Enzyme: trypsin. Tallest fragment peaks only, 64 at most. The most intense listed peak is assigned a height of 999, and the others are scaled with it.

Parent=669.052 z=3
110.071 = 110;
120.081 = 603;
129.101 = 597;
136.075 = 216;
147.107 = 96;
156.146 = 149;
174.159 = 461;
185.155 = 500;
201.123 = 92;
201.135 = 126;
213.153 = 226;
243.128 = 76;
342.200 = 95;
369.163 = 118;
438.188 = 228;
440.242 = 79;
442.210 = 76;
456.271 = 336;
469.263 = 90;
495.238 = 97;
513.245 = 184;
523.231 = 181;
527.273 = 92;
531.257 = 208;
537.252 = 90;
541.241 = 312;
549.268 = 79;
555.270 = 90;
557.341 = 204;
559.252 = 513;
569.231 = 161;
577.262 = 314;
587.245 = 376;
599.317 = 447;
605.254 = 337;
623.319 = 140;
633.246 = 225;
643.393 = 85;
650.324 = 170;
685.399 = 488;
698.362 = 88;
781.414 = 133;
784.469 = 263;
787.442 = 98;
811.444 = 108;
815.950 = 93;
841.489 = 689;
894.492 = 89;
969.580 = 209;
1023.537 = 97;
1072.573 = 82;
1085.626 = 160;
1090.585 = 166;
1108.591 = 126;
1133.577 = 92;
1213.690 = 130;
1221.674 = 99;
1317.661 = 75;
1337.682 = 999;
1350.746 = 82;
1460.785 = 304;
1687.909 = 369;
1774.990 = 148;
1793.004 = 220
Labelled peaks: 685.399 = y6+, 784.469 = y7+, 1793.004 = y16+, 557.341 = y5+, 1090.585 = b10-H2O+, 1085.626 = y10+, 1774.990 = y16-H2O+, 1213.690 = y11+, 1108.591 = b10+, 110.071 = Imm-H, 1221.674 = b11+, 342.200 = b3+, 1350.746 = y12+
Top candidate: LVELLSHQSTLVQTPALR
Conf.: confident, 99%
Theoretical neutral mass: 2004.1368 Da
Matched intensity: 16%
Backbone bonds with an ion: 9 of 17
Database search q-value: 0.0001
Order taken from the database: L1-V2, L4-S6, S9-T10, T14-R18